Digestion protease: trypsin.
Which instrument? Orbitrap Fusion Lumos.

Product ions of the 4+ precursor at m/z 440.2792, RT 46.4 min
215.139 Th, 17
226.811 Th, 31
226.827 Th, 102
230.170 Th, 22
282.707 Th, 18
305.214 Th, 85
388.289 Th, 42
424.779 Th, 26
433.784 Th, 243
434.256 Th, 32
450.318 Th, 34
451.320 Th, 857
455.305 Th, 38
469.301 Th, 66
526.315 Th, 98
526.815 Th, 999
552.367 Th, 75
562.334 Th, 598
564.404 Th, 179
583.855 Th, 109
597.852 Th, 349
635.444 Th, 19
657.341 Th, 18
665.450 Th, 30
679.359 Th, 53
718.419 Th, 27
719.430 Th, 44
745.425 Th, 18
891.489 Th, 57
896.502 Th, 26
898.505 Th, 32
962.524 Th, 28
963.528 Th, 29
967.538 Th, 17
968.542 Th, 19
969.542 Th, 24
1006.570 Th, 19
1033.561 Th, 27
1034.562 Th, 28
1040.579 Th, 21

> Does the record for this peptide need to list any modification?
Yes, this peptide carries a TMTpro tag on the N-terminus, a TMTpro tag on K2 and a TMTpro tag on K8.

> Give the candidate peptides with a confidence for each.
[+304.2071]-EK[+304.2071]ADAAIK[+304.2071]
Confidence in the match: very strong, 99%

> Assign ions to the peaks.
y1+ at 451.320, y2+ at 564.404, y2++ at 282.707, y3+ at 635.444, b1+ at 434.256, b2++ at 433.784, b3++ at 469.301, b4++ at 526.815, b5++ at 562.334, b6++ at 597.852, b2-H2O++ at 424.779, intact tag at 305.214

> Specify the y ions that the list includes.
y1, y2 and y3.